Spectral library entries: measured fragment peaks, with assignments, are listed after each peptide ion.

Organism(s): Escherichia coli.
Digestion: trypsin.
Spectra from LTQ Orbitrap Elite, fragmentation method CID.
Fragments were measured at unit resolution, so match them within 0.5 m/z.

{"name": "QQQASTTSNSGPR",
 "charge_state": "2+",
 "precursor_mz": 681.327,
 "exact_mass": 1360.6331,
 "msms": [[672.59,100.0,"p-18^2"],[663.20,95.6],[525.12,89.0,"b5-18"],[368.01,68.4,"b3-17"],[664.20,66.2],[439.07,59.4,"b4-17"],[617.12,53.8,"y6"],[906.32,49.5,"y9"],[566.16,43.7],[524.08,39.5],[718.20,38.9,"y7"],[819.24,35.1,"y8"],[526.15,29.1],[508.00,27.1],[552.10,26.3],[553.28,23.9],[240.07,23.4],[621.27,23.2],[416.10,19.6,"y4"],[977.30,19.4,"y10"],[329.17,19.1,"y3"],[530.14,16.1,"y5"],[261.07,15.0],[665.22,14.8],[1105.34,14.2,"y11"],[662.20,13.8],[437.10,13.5],[710.43,13.1],[440.11,12.3,"b4-17 isotope"],[654.62,11.8],[438.21,11.6],[870.29,11.6],[531.14,11.5],[820.41,11.2,"y8 isotope"],[369.13,11.1,"b3-17 isotope"],[907.56,11.1],[272.18,10.9,"y2"],[797.15,10.6],[719.45,10.6],[564.14,10.5],[646.12,10.2],[671.99,9.8],[479.23,9.7],[535.04,9.0],[536.02,9.0],[257.06,8.9,"b2"],[565.22,8.9],[351.23,8.5],[618.21,8.5,"y6 isotope"],[645.23,8.5],[505.94,8.0],[647.63,7.8],[383.11,7.7],[254.11,7.4,"y2-18"],[1016.46,7.4],[226.05,7.3],[226.72,7.3],[506.98,7.3],[978.30,7.0,"y10 isotope"],[959.46,6.9,"y10-18"],[403.04,6.6],[639.33,6.4],[628.26,6.3],[652.56,6.0]]}
Probability: 99%

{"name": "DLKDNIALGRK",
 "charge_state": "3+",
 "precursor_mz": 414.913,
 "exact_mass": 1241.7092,
 "msms": [[387.12,100.0],[473.29,58.8,"y4"],[360.21,32.0,"y3"],[544.27,26.3,"y5"],[200.96,25.7],[586.26,18.9,"b5"],[251.05,18.7],[474.19,14.2,"y4 isotope"],[699.32,13.6,"b6"],[354.14,11.2],[129.00,11.0,"y1-18"],[577.22,10.3],[222.93,9.6],[353.06,9.4],[457.29,9.0],[578.29,7.9],[398.31,7.6],[361.13,7.2,"y3 isotope"],[397.15,7.0],[355.11,6.7],[230.96,6.3],[545.24,6.0,"y5 isotope"],[336.09,6.0],[229.10,5.7,"b2"],[396.07,5.6],[371.42,5.5],[373.24,5.4],[587.29,5.4,"b5 isotope"],[287.24,5.3],[345.30,5.2],[272.42,4.8],[507.83,4.6,"y9^2"],[376.49,4.5],[443.50,4.5],[570.69,4.5],[155.10,4.5],[682.46,4.2],[456.24,4.2,"y4-17"],[268.24,4.1],[147.17,4.0,"y1"],[182.96,4.0],[157.11,3.8],[259.00,3.7],[386.15,3.7],[141.04,3.6],[387.81,3.5],[139.86,3.5],[252.23,3.4],[325.21,3.2],[770.47,3.2,"b7"],[232.29,3.0],[186.97,2.9],[237.18,2.8],[211.27,2.8],[700.45,2.7,"b6 isotope"],[159.08,2.6],[175.10,2.6],[471.39,2.6],[214.95,2.5],[458.36,2.5],[223.98,2.5],[327.43,2.5],[385.29,2.5],[336.97,2.4]]}
Probability: 99%

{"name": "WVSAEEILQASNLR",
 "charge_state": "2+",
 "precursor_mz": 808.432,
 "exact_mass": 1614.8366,
 "msms": [[560.23,100.0,"y5"],[688.26,85.9,"y6"],[489.18,70.8,"y4"],[801.34,69.9,"y7"],[1043.48,33.0,"y9"],[1056.29,31.2,"b9"],[402.10,30.7,"y3"],[1127.44,28.8,"b10"],[1331.45,26.0],[1330.50,24.7,"y12"],[288.04,23.7,"y2"],[914.59,23.2,"y8"],[928.48,20.4,"b8"],[802.30,18.9,"y7 isotope"],[1328.65,16.4,"b12"],[561.40,16.0,"y5 isotope"],[286.20,15.9,"b2"],[258.14,15.1,"a2"],[1214.66,13.5,"b11"],[943.68,13.4],[1172.65,11.6,"y10"],[395.23,11.5],[673.36,10.8],[702.40,10.4,"b6"],[799.70,10.4],[929.40,9.7,"b8 isotope"],[508.10,9.5],[1441.70,9.3,"b13"],[910.55,8.2,"b8-18"],[1128.49,8.2,"b10 isotope"],[815.41,8.1,"b7"],[770.24,8.0],[425.95,8.0,"b4-18"],[743.94,7.8],[556.25,7.7],[798.45,7.1],[490.09,6.6,"y4 isotope"],[771.42,6.6],[555.19,6.5,"b5-18"],[373.13,6.4,"b3"],[915.67,6.2,"y8 isotope"],[526.36,6.2],[573.53,6.2],[784.29,6.2,"y7-17"],[530.33,6.0],[241.10,5.8],[790.19,5.5],[355.53,5.4],[1243.59,5.4,"y11"],[565.27,5.3],[797.27,5.1,"b7-18"],[684.27,5.0,"b6-18"],[1442.66,5.0,"b13 isotope"],[657.33,4.9],[1311.43,4.9,"b12-17"],[686.34,4.9],[1014.49,4.8],[685.30,4.7],[901.03,4.7],[1313.68,4.7,"y12-17"],[948.76,4.6],[830.93,4.6],[942.65,4.5],[689.30,4.5,"y6 isotope"]]}
Probability: 99%

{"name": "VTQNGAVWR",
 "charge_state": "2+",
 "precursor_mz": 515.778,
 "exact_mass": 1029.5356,
 "msms": [[507.02,100.0,"p-18^2"],[450.15,99.7],[563.27,66.1],[361.11,61.4,"y2"],[702.28,53.9,"y6"],[458.36,50.0],[830.34,37.6,"y7"],[460.24,37.2,"y3"],[379.06,35.2],[588.26,33.2,"y5"],[415.66,33.0,"y7^2"],[700.29,30.7],[581.14,24.6],[468.13,22.7],[652.25,21.6,"b7-18"],[451.13,21.0],[498.38,20.9],[311.07,20.9,"b3-18"],[201.00,20.5,"b2"],[466.24,20.0,"y8^2"],[564.24,19.7],[406.56,19.3],[174.95,16.8,"y1"],[553.17,15.6,"b6-18"],[387.19,15.0],[350.66,14.7],[703.43,14.3,"y6 isotope"],[443.14,13.4,"b4"],[831.34,12.7,"y7 isotope"],[554.17,12.5],[653.23,12.2],[670.32,12.1,"b7"],[531.41,11.5],[172.94,10.2],[440.06,9.3],[701.32,9.0],[430.06,9.0],[571.20,8.6,"b6"],[362.06,8.4,"y2 isotope"],[229.95,8.2],[242.99,7.8],[449.22,7.7],[322.13,7.5],[380.00,7.3],[813.27,7.0,"y7-17"],[582.01,6.6],[484.67,6.3],[589.23,6.3,"y5 isotope"],[634.34,6.1],[483.12,5.9,"b5-17"],[856.29,5.9,"b8"],[284.96,5.9],[500.21,5.7,"b5"],[401.33,5.6],[183.02,5.6,"b2-18"],[506.22,5.5],[457.48,5.4],[789.53,5.4],[497.60,5.4],[331.10,5.2],[354.22,5.2],[453.14,5.1],[425.10,4.9,"b4-18"],[244.02,4.7]]}
Probability: 99%

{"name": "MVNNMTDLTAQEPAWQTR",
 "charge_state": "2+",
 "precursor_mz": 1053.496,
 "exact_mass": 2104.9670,
 "msms": [[758.27,100.0,"y6"],[887.32,44.5,"y7"],[1086.45,40.7,"y9"],[1187.41,39.5,"y10"],[759.46,34.2,"y6 isotope"],[1348.59,29.1,"b12"],[1015.58,26.8,"y8"],[1087.65,22.3],[888.29,19.1,"y7 isotope"],[1516.55,14.9,"b14 or y13"],[404.10,14.7,"y3"],[1188.45,13.9,"y10 isotope"],[1016.44,12.9,"y8 isotope"],[1349.63,12.7,"b12 isotope"],[1219.43,12.0,"b11"],[1517.75,10.4],[1003.49,9.8,"b9-17"],[1300.66,9.7,"y11"],[902.48,9.5,"b8-17"],[590.33,9.1,"y4 or b5"],[1330.39,9.1,"b12-18"],[1002.53,8.9,"b9-18"],[1020.45,8.6,"b9"],[1091.48,8.2,"b10"],[1702.90,7.7,"b15"],[1331.57,7.4],[1416.68,7.1,"y12 isotope"],[1073.48,6.8,"b10-18"],[1415.74,6.5,"y12"],[919.25,5.9,"b8"],[1301.73,5.7,"y11 isotope"],[1647.71,5.6,"y14"],[1202.46,5.6,"b11-17"],[926.25,5.5],[920.43,5.5],[903.36,5.3,"b8-17 isotope"],[1332.60,5.3],[853.53,5.3],[998.35,4.6,"y8-17"],[867.39,4.5],[591.47,4.0],[1220.53,3.9,"b11 isotope"],[1075.42,3.9],[1024.20,3.8],[1313.62,3.8],[1108.55,3.7],[1096.57,3.6],[869.63,3.6],[1004.50,3.6,"b9-17 isotope"],[1170.64,3.6,"y10-17"],[594.32,3.6,"y10^2"],[674.34,3.5,"b6-17"],[1932.92,3.5],[776.39,3.5],[1703.86,3.4,"b15 isotope"],[573.23,3.3],[1074.24,3.3],[673.40,3.1,"b6-18"],[770.30,3.1],[1184.56,3.0],[986.47,3.0],[984.48,3.0],[755.45,2.9],[1830.80,2.9,"b16"]]}
Probability: 99%

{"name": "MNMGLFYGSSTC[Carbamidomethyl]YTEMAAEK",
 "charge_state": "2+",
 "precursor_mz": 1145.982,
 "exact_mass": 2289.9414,
 "msms": [[1434.47,100.0,"y13"],[1597.43,55.4,"y14"],[1598.33,46.8,"y14 isotope"],[1435.46,45.2,"y13 isotope"],[1290.39,35.9,"y11"],[1377.58,27.7,"y12"],[1203.41,25.2,"y10"],[1744.50,23.1,"y15"],[1103.34,22.7],[1745.62,20.2,"y15 isotope"],[677.23,19.8,"b6-17"],[1102.54,18.9,"y9"],[840.21,16.8,"b7-17"],[1599.60,16.6],[1436.64,16.3],[1378.49,14.8,"y12 isotope"],[1291.44,13.3,"y11 isotope"],[1204.23,13.3,"y10 isotope"],[1416.56,12.9,"y13-18"],[857.61,12.3],[841.38,11.6,"b7-17 isotope"],[549.13,11.5,"y5"],[1023.50,10.8,"y18^2"],[547.31,10.3,"b5"],[779.45,10.2,"y7"],[780.59,10.1],[1292.90,9.9],[1379.66,9.9],[678.07,9.6],[942.41,9.1,"y8"],[545.82,8.4],[664.22,7.7],[830.43,7.6],[1129.76,7.4],[1709.11,7.1],[1914.82,7.1,"y17"],[966.60,7.1],[530.24,6.4,"b5-17"],[1581.61,6.4],[710.31,6.2],[984.39,6.2,"b9-17"],[417.12,6.1,"b4-17"],[615.16,6.0],[1128.80,6.0],[418.13,5.9],[835.36,5.9],[454.07,5.9],[550.24,5.9],[581.07,5.8],[502.01,5.8],[1204.92,5.4],[1399.85,5.4],[1497.14,5.4],[1001.64,5.3],[1128.10,5.3],[416.20,5.2,"b4-18"],[694.24,5.2,"b6"],[1296.50,5.2],[812.65,4.9],[1944.57,4.9,"b17"],[886.32,4.9,"a8"],[727.27,4.8],[983.46,4.8,"b9-18"],[649.35,4.8]]}
Probability: 99%